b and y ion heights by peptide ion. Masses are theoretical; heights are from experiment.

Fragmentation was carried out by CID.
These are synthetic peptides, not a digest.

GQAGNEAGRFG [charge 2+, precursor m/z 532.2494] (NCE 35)
186.087 33 b2
223.108 29 y2
254.137 1 y5^2
257.124 23 b3
314.146 5 b4
375.680 2 y7^2
379.209 17 y3
404.191 6 y8^2
421.199 9 b9^2
428.189 8 b5
436.230 79 y4
439.709 31 y9^2
494.733 81 b10^2
503.739 4 y10^2
507.267 83 y5
557.231 13 b6
628.269 10 b7
636.310 39 y6
685.290 4 b8
750.353 19 y7
807.374 70 y8
841.391 51 b9
878.411 100 y9
988.460 1 b10

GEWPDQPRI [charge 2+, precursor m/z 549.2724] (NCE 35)
187.071 6 b2
257.161 1 y4^2
288.203 1 y2
363.201 4 y6^2
373.151 29 b3
385.256 19 y3
456.240 100 y7^2
470.203 5 b4
483.725 13 b8^2
513.314 6 y4
585.230 2 b5
628.341 2 y5
713.289 13 b6
725.394 76 y6
810.342 1 b7
911.473 5 y7
966.443 1 b8

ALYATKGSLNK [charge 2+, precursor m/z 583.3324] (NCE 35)
185.128 4 b2
259.650 1 y5^2
261.156 4 y2
323.698 1 y6^2
348.192 12 b3
353.200 1 b7^2
374.222 6 y7^2
374.240 6 y3
409.740 5 y8^2
419.229 4 b4
453.258 1 b9^2
461.272 4 y4
491.272 100 y9^2
510.280 1 b10^2
518.293 27 y5
520.277 5 b5
547.814 12 y10^2
646.388 13 y6
648.372 2 b6
705.393 2 b7
747.436 29 y7
792.425 2 b8
818.473 32 y8
905.509 3 b9
981.536 26 y9
1019.552 5 b10
1094.620 1 y10

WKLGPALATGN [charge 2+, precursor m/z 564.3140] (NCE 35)
190.082 13 y2
291.130 24 y3
315.182 30 b2
327.192 7 b6^2
362.167 36 y4
383.734 2 b7^2
419.253 5 b8^2
428.266 22 b3
469.777 6 b9^2
471.274 2 y10^2
475.251 15 y5
485.287 22 b4
498.287 22 b10^2
546.288 47 y6
582.340 3 b5
643.341 28 y7
653.377 14 b6
700.362 26 y8
766.461 77 b7
813.446 100 y9
837.498 52 b8
938.546 25 b9
941.541 8 y10
995.567 18 b10

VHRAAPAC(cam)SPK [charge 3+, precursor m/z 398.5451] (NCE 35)
147.113 5 y1
166.102 3 y3^2
197.121 2 b3^2
232.640 2 b4^2
237.135 6 b2
244.166 6 y2
246.118 8 y4^2
268.159 38 b5^2
281.636 100 y5^2
316.685 8 b6^2
330.163 64 y6^2
331.198 6 y3
352.204 15 b7^2
365.681 54 y7^2
393.236 17 b3
432.219 4 b8^2
464.273 8 b4
475.735 18 b9^2
479.250 38 y9^2
491.228 7 y4
524.261 9 b10^2
535.310 29 b5
547.780 61 y10^2
562.265 7 y5
632.363 1 b6
659.318 33 y6
703.400 1 b7
730.355 1 y7
863.430 1 b8
950.463 1 b9

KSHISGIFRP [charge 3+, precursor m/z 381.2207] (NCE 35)
116.071 4 y1
177.100 2 b3^2
210.124 7 y3^2
216.134 1 b2
233.642 6 b4^2
266.666 13 y4^2
272.172 8 y2
277.158 27 b5^2
295.176 6 y5^2
305.669 9 b6^2
338.692 19 y6^2
353.193 55 b3
362.211 29 b7^2
395.235 7 y7^2
419.240 100 y3
435.745 4 b8^2
463.764 4 y8^2
466.277 13 b4
507.280 22 y9^2
513.796 12 b9^2
532.324 15 y4
553.309 2 b5
589.346 63 y5
610.331 4 b6
676.378 30 y6
723.415 1 b7
789.462 2 y7

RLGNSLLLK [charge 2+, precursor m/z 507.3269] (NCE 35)
147.113 4 y1
243.686 1 y4^2
260.197 20 y2
264.648 1 b5^2
270.192 1 b2
287.202 1 y5^2
321.190 4 b6^2
327.214 1 b3
344.224 1 y6^2
373.281 8 y3
377.732 4 b7^2
434.274 1 b8^2
441.257 2 b4
486.365 2 y4
528.289 8 b5
573.397 1 y5
641.373 36 b6
687.440 1 y6
744.461 1 y7
754.457 100 b7
857.545 4 y8
867.541 70 b8

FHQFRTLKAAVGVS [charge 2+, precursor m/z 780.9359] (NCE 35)
262.140 1 y3
285.135 16 b2
316.192 1 y7^2
361.208 2 y4
413.193 7 b3
423.258 1 y9^2
432.245 1 y5
501.309 2 y10^2
503.282 2 y6
529.798 4 b8^2
560.262 5 b4
565.317 5 b9^2
600.835 15 b10^2
631.377 7 y7
638.872 8 y12^2
650.370 43 b11^2
678.880 38 b12^2
707.402 5 y13^2
716.363 16 b5
728.415 100 b13^2
744.461 9 y8
817.410 2 b6
845.509 1 y9
930.494 19 b7
1001.610 1 y10
1058.589 18 b8
1129.626 9 b9
1148.679 4 y11
1200.664 6 b10
1276.737 5 y12
1299.732 1 b11
1356.754 1 b12
1413.796 1 y13

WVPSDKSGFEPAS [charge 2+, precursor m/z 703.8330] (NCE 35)
274.140 5 y3
286.155 14 b2
357.184 1 b6^2
383.208 1 b3
403.182 2 y4
429.211 1 b8^2
469.217 1 y9^2
470.240 1 b4
512.733 1 y10^2
550.251 1 y5
561.259 100 y11^2
567.267 1 b10^2
585.267 1 b5
607.272 1 y6
610.793 1 y12^2
651.312 7 b12^2
694.304 3 y7
713.362 1 b6
800.394 1 b7
822.399 2 y8
857.415 1 b8
937.426 2 y9
1004.484 2 b9
1024.458 2 y10
1121.511 80 y11
1133.526 9 b10
1220.579 1 y12
1230.579 1 b11
1301.616 1 b12

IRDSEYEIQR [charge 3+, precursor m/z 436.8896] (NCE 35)
152.092 1 y2^2
175.119 10 y1
193.113 1 b3^2
208.634 13 y3^2
236.629 1 b4^2
270.192 3 b2
273.156 9 y4^2
301.151 23 b5^2
303.178 41 y2
354.687 53 y5^2
382.682 48 b6^2
385.219 1 b3
416.262 100 y3
419.209 6 y6^2
447.204 41 b7^2
472.251 3 b4
503.746 40 b8^2
520.238 1 y8^2
545.304 58 y4
567.775 8 b9^2
598.289 1 y9^2
601.294 49 b5
708.367 14 y5
764.357 18 b6
893.400 15 b7
1006.484 1 b8